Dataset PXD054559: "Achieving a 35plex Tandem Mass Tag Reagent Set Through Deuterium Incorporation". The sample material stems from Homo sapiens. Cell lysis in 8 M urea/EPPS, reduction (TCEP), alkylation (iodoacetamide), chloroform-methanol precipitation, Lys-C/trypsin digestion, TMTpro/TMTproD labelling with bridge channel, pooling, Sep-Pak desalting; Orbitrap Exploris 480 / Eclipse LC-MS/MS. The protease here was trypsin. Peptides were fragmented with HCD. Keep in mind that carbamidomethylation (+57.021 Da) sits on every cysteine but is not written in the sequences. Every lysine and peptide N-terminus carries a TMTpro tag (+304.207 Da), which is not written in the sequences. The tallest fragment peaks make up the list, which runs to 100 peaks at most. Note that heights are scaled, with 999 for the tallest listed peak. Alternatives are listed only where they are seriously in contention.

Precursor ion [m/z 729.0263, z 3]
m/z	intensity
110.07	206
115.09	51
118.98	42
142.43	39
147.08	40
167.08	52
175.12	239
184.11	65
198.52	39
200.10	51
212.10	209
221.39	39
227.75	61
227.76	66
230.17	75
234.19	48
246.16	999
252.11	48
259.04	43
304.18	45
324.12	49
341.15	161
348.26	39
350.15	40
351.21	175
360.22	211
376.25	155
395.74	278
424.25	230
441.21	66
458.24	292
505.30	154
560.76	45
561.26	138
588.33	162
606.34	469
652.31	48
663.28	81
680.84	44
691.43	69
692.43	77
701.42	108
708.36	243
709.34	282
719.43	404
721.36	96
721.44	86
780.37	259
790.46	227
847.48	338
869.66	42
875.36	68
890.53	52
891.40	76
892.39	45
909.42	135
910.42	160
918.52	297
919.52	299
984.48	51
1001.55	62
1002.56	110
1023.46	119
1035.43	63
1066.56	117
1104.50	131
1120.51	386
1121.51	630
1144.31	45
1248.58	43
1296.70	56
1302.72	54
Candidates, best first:
- AETLAGAM(ox)PNEAGGHPDAR (confidence 99%)
Modified residues: oxidation on M8
Molecular formula: C84[13C]7H146N26[15N]2O32S
Error: +0.8 ppm
Matched intensity: 63%
Bond coverage: 16 of 18
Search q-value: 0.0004
Protein: FH1/FH2 domain-containing protein 1 (FHOD1, Q9Y613)
Position in protein: 463-481
Organism: Homo sapiens
Labelled peaks: 246.16 (y2), 606.34 (b3), 719.43 (b4), 1120.51 (y11), 847.48 (b6), 919.52 (b7 M+1), 918.52 (b7), 458.24 (y4), 709.34 (y7), 780.37 (y8), 175.12 (y1), 790.46 (b5), 212.10 (PN internal), 110.07 (immonium H), 588.33 (b3-18), 341.15 (PNE internal), 376.25 (b1), 505.30 (b2), 909.42 (y9), 1023.46 (y10), 701.42 (b4-18), 891.40 (y9-18), 691.43 (a4), 441.21 (y4-17), 184.11 (PN-28 internal), 1001.55 (b8-64), 890.53 (a7), 200.10 (AGA internal), 252.11 (GGH internal), 652.31 (y6), 892.39 (y9-17), 560.76 (y11^2+), 350.15 (HPD internal), 348.26 (a1)